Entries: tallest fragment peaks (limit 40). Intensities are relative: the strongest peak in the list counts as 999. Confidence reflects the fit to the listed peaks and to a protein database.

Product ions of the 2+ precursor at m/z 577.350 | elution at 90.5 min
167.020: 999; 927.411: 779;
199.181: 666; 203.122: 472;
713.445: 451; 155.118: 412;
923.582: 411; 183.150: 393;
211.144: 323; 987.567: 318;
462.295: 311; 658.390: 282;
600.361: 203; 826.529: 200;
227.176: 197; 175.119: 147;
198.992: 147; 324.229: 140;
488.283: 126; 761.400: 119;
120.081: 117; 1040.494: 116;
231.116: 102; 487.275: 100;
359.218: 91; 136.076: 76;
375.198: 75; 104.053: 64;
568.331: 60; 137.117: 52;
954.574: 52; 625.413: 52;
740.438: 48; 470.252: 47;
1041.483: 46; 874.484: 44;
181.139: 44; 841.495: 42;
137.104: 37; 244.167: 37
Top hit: VMPLIIQGFK(+8.01)
Est. probability: 0.99
Modified residues: a heavy SILAC label on K10 | Molecular formula: C49[13C]6H92N10[15N]2O12S | Calculated monoisotopic mass: 1152.6820 Da | Matched intensity: 33% | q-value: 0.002 | From protein: Selenide, water dikinase 1 (SEPHS1, P49903) | Precursor neutral mass: 1152.685 Da
Interpreted peaks: a2 203.122 | y6 713.445 | y8 923.582 | y8 2+ 462.295 | y5 600.361 | y7 826.529 | internal-PLI 324.229 | immonium F 120.081 | b2 231.116 | y4 487.275 | y3 359.218 | immonium M 104.053 | y1-H2O 137.117 | y4-NH3 470.252

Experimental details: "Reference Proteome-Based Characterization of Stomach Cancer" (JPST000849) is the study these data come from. Derived from Homo sapiens. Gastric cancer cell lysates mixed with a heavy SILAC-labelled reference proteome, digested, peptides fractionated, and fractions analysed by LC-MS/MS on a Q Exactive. Digestion protease: trypsin. The peptide ions were fragmented by HCD; the mass spectrometer was Q Exactive.